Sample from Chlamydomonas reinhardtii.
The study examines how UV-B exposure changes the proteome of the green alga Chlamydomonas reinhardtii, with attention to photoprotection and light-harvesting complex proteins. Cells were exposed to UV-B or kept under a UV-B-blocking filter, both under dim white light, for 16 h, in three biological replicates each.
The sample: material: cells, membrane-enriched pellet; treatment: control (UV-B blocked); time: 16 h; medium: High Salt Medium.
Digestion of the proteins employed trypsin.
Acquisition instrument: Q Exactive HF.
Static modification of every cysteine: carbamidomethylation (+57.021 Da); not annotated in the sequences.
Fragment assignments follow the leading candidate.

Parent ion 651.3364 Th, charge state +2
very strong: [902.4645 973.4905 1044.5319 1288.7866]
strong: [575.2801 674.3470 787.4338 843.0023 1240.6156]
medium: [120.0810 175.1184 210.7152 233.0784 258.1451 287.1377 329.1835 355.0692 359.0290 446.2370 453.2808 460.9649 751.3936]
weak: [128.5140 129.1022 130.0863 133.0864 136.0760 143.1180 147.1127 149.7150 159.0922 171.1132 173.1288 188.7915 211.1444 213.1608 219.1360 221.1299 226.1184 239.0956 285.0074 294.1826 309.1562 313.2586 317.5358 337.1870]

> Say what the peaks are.
| m/z | ion |
|---|---|
| 143.1180 | int GL-CO |
| 171.1132 | int GL |
| 175.1184 | y1 |
| 213.1608 | int LV |
| 258.1451 | b3 |
| 287.1377 | y2-NH3 |
| 329.1835 | b4 |
| 446.2370 | y4 |
| 575.2801 | y5 |
| 674.3470 | y6 |
| 787.4338 | y7 |
| 902.4645 | y8 |
| 973.4905 | y9 |
| 1044.5319 | y10 |

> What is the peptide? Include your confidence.
SGLAADLVEAAER - 0.99

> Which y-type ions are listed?
y1, y4, y5, y6, y7, y8, y9 and y10.

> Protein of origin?
FAD-binding domain-containing protein (CHLRE_11g468350v5, A0A2K3D846), residues 206 to 218.